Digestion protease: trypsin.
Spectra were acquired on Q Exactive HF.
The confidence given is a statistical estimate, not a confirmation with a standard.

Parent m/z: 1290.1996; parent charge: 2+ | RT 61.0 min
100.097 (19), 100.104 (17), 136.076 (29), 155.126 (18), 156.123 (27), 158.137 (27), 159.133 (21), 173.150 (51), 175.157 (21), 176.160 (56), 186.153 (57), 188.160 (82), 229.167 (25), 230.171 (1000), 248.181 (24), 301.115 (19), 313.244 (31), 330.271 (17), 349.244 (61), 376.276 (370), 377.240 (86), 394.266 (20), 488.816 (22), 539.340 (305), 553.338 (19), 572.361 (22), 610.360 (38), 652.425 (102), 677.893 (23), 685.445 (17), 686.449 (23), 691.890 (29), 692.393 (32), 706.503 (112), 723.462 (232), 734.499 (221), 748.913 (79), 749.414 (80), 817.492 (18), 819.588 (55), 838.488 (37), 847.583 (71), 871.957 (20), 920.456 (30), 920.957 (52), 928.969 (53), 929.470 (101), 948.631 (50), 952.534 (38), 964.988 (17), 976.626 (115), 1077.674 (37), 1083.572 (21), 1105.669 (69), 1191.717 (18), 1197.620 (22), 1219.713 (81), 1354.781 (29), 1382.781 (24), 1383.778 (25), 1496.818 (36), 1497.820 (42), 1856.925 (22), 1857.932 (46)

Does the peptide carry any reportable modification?
Yes. Mods: a TMT 6/10/11-plex tag on the N-terminus, a TMT 6/10/11-plex tag on K2 and a TMT 6/10/11-plex tag on K15.

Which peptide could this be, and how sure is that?
[+229.1629]-FK[+229.1629]LEENYNMNDALYK[+229.1629] - 0.99

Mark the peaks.
230.17 intact tag
376.28 y1
539.34 y2
723.46 y4
734.50 b2
976.63 b4
706.50 a2
652.43 y3
929.47 b11²⁺ M+1
377.24 b1
1219.71 b6
749.41 b8²⁺ M+1
748.91 b8²⁺
847.58 b3
1105.67 b5
349.24 a1
819.59 a3
928.97 b11²⁺
920.96 b11-NH3²⁺ M+1
948.63 a4
1857.93 b11 M+1
1497.82 b8 M+1
952.53 y6
838.49 y5
1077.67 a5
1496.82 b8
692.39 b7²⁺ M+1
920.46 b11-NH3²⁺
691.89 b7²⁺
136.08 imm Y
1354.78 a7
1383.78 b7 M+1
1382.78 b7
1856.93 b11
1197.62 y8
1083.57 y7
301.12 internal-NDA
1191.72 a6

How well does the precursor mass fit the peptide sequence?
Computed m/z 1290.1928, giving +5.3 ppm error.

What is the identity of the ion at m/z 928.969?
The identity of the m/z 928.969 peak is b11²⁺: the first 11 residues (FKLEENYNMND), charge 2+.